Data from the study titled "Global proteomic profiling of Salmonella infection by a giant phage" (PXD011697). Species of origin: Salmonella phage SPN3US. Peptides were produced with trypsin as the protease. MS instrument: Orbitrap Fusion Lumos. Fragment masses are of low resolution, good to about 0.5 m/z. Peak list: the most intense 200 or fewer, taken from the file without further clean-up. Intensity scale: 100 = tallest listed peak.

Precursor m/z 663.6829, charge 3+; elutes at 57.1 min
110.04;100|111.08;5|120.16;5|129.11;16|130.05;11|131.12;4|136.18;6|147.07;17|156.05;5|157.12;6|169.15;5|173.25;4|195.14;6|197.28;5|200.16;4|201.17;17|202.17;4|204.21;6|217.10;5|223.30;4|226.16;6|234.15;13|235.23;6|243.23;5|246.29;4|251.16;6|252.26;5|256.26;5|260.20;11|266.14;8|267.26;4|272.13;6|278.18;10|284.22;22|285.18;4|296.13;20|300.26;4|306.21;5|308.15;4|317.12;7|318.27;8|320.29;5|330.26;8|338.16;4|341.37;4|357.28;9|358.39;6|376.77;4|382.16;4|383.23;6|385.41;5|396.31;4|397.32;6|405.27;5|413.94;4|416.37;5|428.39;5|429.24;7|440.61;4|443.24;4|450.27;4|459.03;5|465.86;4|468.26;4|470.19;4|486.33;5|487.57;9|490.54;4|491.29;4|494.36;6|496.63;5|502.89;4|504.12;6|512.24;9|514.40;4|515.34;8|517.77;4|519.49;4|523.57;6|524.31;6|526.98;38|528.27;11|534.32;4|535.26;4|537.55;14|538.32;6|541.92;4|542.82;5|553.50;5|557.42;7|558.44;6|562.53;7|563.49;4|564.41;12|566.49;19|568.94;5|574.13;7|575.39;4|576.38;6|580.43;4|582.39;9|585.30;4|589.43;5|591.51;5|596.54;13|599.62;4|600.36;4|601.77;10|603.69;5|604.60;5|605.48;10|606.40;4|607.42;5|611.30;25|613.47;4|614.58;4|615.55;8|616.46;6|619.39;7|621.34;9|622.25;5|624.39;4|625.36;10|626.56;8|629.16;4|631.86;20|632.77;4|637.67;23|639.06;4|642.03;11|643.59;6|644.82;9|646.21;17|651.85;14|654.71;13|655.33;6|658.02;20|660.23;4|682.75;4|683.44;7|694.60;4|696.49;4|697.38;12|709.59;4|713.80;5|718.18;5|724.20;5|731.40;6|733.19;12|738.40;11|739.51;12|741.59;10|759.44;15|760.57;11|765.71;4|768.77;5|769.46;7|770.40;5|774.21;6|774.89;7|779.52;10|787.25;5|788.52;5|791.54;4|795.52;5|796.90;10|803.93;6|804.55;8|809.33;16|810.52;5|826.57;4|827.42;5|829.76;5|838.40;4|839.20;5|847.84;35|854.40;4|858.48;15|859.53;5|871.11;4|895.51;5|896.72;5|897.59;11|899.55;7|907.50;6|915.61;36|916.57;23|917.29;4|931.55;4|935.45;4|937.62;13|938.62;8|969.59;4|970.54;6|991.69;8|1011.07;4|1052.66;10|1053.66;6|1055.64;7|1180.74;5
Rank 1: GTHSELLAQHGVYAQLHK (confidence 0.99)
PTMs: none
Monoisotopic mass: 1988.0228 Da
Precursor error: +2.0 ppm
Share of listed intensity explained: 38%
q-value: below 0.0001
Explained peaks: 147.07 y1 +K, 284.22 y2 +H, 397.32 y3 +L, 596.54 y5 +AQ, 759.44 y6 +Y, 858.48 y7 +V, 915.61 y8 +G, 1052.66 y9 +H, 526.98 y9(2+), 1180.74 y10 +Q, 739.51 y13(2+) +LLA, 847.84 y15(2+) +SE, 611.30 y16(3+) +H, 644.82 y17(3+) +T, 296.13 b3 +GTH, 383.23 b4 +S, 512.24 b5 +E, 625.36 b6 +L, 738.40 b7 +L, 809.33 b8 +A, 937.62 b9 +Q, 566.49 b11(2+) +HG, 697.38 b13(2+) +VY, 733.19 b14(2+) +A, 796.90 b15(2+) +Q, 129.11 y1-18, 266.14 y2-18, 897.59 y8-18, 278.18 b3-18, 658.02 prec-18(3+), 110.04 imm H, 136.18 imm Y, 810.52 b8 isotope, 859.53 y7 isotope, 916.57 y8 isotope, 938.62 b9 isotope, 1053.66 y9 isotope